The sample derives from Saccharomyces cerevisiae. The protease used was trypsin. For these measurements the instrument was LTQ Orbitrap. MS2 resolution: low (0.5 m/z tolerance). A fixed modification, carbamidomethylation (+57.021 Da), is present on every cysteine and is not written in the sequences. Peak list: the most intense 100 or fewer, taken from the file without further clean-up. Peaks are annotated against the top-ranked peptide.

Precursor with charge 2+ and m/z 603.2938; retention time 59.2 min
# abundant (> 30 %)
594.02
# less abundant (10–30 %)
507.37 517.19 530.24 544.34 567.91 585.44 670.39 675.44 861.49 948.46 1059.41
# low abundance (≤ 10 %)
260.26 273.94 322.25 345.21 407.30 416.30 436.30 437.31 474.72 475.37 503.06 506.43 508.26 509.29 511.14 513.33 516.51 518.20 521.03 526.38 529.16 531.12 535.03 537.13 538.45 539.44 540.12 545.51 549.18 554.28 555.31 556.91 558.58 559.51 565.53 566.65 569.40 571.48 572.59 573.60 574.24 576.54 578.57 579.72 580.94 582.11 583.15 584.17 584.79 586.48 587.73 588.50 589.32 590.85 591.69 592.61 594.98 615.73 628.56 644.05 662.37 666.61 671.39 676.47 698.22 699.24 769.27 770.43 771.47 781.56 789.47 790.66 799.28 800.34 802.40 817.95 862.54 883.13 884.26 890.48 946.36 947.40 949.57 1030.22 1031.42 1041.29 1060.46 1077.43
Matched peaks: 407.30 y3, 474.72 y7 2+, 530.24 b9 2+ or y8-H2O 2+, 544.34 y4, 545.51 y4 isotope, 567.91 y9 2+, 594.02 precursor-H2O 2+, 675.44 y5, 676.47 y5 isotope, 799.28 b7, 800.34 b7 isotope, 861.49 y6, 862.54 y6 isotope, 946.36 b8, 948.46 y7, 949.57 y7 isotope, 1059.41 b9
ID: AGESWMHFIK
Probability: 99%
Not ruled out: nothing close
Modified residues: none | Formula: C56H80N14O14S | Error: +2.6 ppm | Share of listed intensity explained: 44% | Backbone bonds with an ion: 8 of 9 | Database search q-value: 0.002 | Precursor neutral mass: 1204.573 Da